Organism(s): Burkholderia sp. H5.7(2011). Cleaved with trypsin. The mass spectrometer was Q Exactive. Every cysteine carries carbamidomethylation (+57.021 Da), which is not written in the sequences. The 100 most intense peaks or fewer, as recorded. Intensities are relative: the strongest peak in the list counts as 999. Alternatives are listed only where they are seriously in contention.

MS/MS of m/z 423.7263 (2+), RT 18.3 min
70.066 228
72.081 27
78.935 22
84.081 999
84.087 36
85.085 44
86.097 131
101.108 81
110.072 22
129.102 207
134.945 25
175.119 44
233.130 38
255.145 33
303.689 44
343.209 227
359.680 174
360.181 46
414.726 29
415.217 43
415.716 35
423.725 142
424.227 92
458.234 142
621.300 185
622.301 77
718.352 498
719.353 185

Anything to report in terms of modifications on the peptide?
No modifications to list.

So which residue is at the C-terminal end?
Arginine, i.e. R.

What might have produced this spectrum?
KPYDAPR
Confidence: confident, 99%

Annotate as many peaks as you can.
84.08 imm. K-NH3, 718.35 y6, 70.07 imm. P, 343.21 y3, 621.30 y5, 719.35 y6 M+1, 359.68 y6^2+, 423.73 parent^2+, 458.23 y4, 424.23 parent^2+ M+1, 101.11 a1, 622.30 y5 M+1, 360.18 y6^2+ M+1, 85.09 imm. K-NH3 M+1, 175.12 y1, 415.22 parent-NH3^2+, 415.72 parent-NH3^2+ M+1, 255.15 y2-NH3, 414.73 parent-H2O^2+

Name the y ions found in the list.
y1, y3, y4, y5 and y6.